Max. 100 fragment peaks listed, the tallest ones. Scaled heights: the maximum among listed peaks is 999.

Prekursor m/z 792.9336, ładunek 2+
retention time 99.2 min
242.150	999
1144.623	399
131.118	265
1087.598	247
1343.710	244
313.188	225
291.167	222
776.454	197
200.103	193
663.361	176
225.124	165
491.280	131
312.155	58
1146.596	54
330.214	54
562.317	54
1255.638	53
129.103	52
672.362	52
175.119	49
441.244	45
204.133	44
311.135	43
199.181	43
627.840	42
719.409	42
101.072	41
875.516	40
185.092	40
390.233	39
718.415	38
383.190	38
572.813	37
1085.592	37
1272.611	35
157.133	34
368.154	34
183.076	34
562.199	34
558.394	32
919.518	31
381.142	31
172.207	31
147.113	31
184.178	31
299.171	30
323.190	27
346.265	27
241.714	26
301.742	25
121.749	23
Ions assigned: 147.113 -> y1 | 204.133 -> y2 | 291.167 -> y3 | 390.233 -> y4 | 491.280 -> y5 | 562.317 -> y6 | 663.361 -> y7 | 776.454 -> y8 | 875.516 -> y9 | 1087.598 -> y11 | 1144.623 -> y12 | 572.813 -> y12++ | 1343.710 -> y14 | 672.362 -> y14++ | 242.150 -> b2 | 313.188 -> b3 | 441.244 -> b4 | 129.103 -> y1-H2O | 1255.638 -> y13-NH3 | 627.840 -> y13-H2O++ | 225.124 -> b2-NH3 | 200.103 -> int(QA) | 312.155 -> int(PDV) | 101.072 -> imm Q
Top hit: LQAQGPDVLTATVSGK (99%)
Chemical formula: C68H117N19O24 | Mass error: +0.5 ppm | Precursor neutral mass: 1583.853 Da | Order not shown by the fragments: L1-Q2, P6-D7

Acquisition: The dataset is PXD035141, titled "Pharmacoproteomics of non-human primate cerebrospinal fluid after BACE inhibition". The sample was taken from Macaca mulatta. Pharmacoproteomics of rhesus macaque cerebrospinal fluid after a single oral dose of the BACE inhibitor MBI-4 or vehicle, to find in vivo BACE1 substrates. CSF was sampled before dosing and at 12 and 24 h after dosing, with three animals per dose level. Conditions of this sample: material: cerebrospinal fluid. Peptides were produced with trypsin as the protease. The instrument in this experiment was Q Exactive; ions were fragmented by HCD.